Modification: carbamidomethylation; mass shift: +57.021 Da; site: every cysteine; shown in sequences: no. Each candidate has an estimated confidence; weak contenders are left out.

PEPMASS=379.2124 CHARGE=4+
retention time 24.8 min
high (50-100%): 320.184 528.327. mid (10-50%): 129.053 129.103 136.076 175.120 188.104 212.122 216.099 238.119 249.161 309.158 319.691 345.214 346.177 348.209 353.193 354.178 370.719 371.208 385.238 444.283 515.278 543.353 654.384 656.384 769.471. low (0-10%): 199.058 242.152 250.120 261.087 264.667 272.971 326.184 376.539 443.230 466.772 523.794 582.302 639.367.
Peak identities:
- y1 +R, 175.120
- y4 +PQK, 528.327
- y4 2+, 264.667
- y5 +Q, 656.384
- y6 +I, 769.471
- y6 2+, 385.238
- y7 2+ +Y, 466.772
- y8 2+ +N, 523.794
- b4, 371.208
- b6 +PN, 582.302
- y5-NH3 2+, 320.184
- y8-NH3 2+, 515.278
- b4-H2O, 353.193
- b4-NH3, 354.178
- internal IQ, 242.152
- Imm-Y, 136.076
Candidate: KANGPNYIQPQKR (99%)
Molecular formula: C66H108N22O19; Matched intensity: 55%; Organism: Homo sapiens; Measured neutral mass: 1512.820 Da; Order taken from the database: K1-G4, P10-K12

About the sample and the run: This sample is of Homo sapiens origin. Digestion enzyme: trypsin. Fragmentation | HCD.